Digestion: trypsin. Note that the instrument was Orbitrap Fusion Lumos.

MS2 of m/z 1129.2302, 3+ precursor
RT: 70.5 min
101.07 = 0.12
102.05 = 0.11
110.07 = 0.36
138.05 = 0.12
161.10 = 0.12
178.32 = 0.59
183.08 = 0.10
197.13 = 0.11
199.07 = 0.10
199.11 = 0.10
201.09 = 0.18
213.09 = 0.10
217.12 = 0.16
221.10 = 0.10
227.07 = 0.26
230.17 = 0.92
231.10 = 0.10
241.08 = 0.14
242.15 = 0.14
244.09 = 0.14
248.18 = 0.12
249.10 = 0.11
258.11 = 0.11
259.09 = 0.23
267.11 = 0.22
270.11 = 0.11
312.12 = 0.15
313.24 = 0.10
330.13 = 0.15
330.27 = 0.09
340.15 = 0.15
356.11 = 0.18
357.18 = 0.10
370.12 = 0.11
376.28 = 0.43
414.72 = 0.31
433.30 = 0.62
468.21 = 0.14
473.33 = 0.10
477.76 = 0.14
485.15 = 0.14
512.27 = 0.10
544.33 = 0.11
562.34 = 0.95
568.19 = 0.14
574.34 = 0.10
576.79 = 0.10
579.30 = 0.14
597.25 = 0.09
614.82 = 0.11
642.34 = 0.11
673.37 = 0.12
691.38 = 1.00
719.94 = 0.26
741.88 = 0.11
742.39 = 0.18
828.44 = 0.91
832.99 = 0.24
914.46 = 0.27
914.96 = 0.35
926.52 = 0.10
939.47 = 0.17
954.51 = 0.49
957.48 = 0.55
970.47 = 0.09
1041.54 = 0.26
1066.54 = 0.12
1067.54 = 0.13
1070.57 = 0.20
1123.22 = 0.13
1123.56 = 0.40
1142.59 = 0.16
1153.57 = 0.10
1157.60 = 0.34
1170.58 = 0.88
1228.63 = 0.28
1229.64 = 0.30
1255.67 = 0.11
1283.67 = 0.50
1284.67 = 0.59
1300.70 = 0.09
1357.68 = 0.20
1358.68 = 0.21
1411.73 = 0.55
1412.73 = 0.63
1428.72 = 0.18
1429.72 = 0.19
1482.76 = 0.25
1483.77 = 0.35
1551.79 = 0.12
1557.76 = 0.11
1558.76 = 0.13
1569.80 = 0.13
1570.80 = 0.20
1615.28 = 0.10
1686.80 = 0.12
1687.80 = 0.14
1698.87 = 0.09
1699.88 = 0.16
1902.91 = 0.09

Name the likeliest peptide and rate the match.
QIDQEK(tmt)SELQASLEEAEASLEHEEGK(tmt) (prob. 99%)

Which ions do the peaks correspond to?
101.07 a1, 102.05 imm(E), 110.07 imm(H), 183.08 internal EA-H2O, 201.09 internal EA, 230.17 intact tag, 231.10 internal EE-CO, 241.08 internal EE-H2O, 242.15 b2, 244.09 internal DQ, 249.10 internal EH-H2O, 258.11 internal QE, 259.09 internal EE, 267.11 internal EH, 312.12 internal EEA-H2O, 330.13 internal EEA, 340.15 b3-NH3, 357.18 b3, 376.28 y1, 414.72 y5++, 433.30 y2, 468.21 b4-NH3, 477.76 b6-NH3++, 544.33 y3-H2O, 562.34 y3, 574.34 internal EK(tmt)S, 579.30 y8++, 597.25 b5-NH3, 614.82 y9++, 642.34 b9-NH3++, 673.37 y4-H2O, 691.38 y4, 741.88 b11-NH3++, 742.39 b11-NH3++ iso1, 828.44 y5, 939.47 y6-H2O, 954.51 b6-NH3, 957.48 y6, 970.47 y16-H2O++, 1041.54 b7-NH3, 1070.57 y7, 1123.56 precursor-NH3+++, 1157.60 y8, 1170.58 b8-NH3, 1228.63 y9, 1229.64 y9 iso1, 1283.67 b9-NH3, 1284.67 b9-NH3 iso1, 1300.70 b9, 1357.68 y10, 1358.68 y10 iso1, 1411.73 b10-NH3, 1412.73 b10-NH3 iso1, 1428.72 y11, 1429.72 y11 iso1, 1482.76 b11-NH3, 1483.77 b11-NH3 iso1, 1557.76 y12, 1558.76 y12 iso1, 1569.80 b12-NH3, 1570.80 b12-NH3 iso1, 1686.80 y13, 1687.80 y13 iso1

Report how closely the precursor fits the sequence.
The m/z should be 1129.2386 in theory, so the error is -7.4 ppm.

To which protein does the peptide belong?
Myosin-4 (Myh4, Q5SX39), residues 1536 to 1561.